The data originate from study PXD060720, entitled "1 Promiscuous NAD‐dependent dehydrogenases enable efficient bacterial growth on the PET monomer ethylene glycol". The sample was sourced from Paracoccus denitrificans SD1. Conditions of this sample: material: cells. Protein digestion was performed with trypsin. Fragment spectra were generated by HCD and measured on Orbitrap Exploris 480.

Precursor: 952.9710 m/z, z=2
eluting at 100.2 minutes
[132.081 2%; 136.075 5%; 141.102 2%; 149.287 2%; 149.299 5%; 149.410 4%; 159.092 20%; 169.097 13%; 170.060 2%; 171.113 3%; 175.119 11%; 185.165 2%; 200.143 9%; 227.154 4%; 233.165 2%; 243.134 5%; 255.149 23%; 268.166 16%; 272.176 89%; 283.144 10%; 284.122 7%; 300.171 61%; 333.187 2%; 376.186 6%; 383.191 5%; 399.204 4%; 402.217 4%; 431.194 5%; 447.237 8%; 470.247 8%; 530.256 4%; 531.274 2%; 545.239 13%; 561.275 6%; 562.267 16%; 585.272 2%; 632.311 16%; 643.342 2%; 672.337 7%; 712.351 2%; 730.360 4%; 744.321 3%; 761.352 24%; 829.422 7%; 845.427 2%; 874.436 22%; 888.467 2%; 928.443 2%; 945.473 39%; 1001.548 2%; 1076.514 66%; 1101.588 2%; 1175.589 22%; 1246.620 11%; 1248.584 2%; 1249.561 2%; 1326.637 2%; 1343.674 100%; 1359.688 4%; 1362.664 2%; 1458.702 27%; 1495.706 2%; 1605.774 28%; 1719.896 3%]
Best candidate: WLFDPAVMAIEANNSAR
Conf.: firm
Modifications: none; Elemental formula: C85H129N23O25S; Calculated monoisotopic mass: 1903.9251 Da; Precursor mass error: +1.2 ppm; Share of listed intensity explained: 83%; Backbone bonds with an ion: 14 of 16; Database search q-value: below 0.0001; Protein's organism: Paracoccus denitrificans
Peak identities:
mz,ion
141.102,internal PA-CO
159.092,W immonium
169.097,internal PA
171.113,internal AV
175.119,y1
243.134,internal IE
268.166,internal PAV
272.176,a2
284.122,internal DPA
300.171,b2
333.187,y3
376.186,internal LFD
383.191,internal DPAV
399.204,internal PAVM
431.194,internal FDPA
447.237,b3
561.275,y5
562.267,b4
632.311,y6
672.337,y13 2+
712.351,b6-H2O
730.360,b6
744.321,y7-NH3
761.352,y7
829.422,b7
874.436,y8
928.443,y9-NH3
945.473,y9
1076.514,y10
1175.589,y11
1246.620,y12
1343.674,y13
1458.702,b13
1605.774,y15